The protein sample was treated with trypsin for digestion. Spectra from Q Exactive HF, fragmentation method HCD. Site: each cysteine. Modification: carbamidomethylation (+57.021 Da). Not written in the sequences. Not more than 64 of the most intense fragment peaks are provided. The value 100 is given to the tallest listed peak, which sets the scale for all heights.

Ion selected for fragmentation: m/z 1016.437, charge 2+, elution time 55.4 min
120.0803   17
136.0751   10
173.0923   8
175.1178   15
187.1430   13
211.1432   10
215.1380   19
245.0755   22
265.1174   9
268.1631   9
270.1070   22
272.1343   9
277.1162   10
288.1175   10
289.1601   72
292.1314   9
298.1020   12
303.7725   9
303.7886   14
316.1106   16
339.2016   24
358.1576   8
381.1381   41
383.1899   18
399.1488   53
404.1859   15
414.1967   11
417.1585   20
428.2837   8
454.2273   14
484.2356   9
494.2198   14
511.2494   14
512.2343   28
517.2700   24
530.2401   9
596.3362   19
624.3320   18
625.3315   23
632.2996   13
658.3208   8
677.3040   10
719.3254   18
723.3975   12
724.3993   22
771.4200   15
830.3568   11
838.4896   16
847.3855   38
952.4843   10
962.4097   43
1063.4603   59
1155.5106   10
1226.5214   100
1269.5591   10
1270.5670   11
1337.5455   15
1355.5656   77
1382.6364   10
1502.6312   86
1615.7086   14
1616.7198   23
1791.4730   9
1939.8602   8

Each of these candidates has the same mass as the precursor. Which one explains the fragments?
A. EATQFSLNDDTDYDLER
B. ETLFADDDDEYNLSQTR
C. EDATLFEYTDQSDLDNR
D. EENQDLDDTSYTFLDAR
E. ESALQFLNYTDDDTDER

(C)

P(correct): 99%
Peak labels: 175.1178 = y1; 289.1601 = y2; 404.1859 = y3; 517.2700 = y4; 632.2996 = y5; 719.3254 = y6; 847.3855 = y7; 962.4097 = y8; 1063.4603 = y9; 1226.5214 = y10; 1355.5656 = y11; 1502.6312 = y12; 1615.7086 = y13; 245.0755 = b2; 316.1106 = b3; 417.1585 = b4; 530.2401 = b5; 677.3040 = b6; 272.1343 = y2-NH3; 830.3568 = y7-NH3; 1337.5455 = y11-H2O; 298.1020 = b3-H2O; 399.1488 = b4-H2O; 512.2343 = b5-H2O; 288.1175 = a3; 173.0923 = AT internal; 187.1430 = TL-CO internal; 215.1380 = TL internal; 265.1174 = YT internal; 277.1162 = FE internal; 120.0803 = imm F; 136.0751 = imm Y; 1616.7198 = y13 13C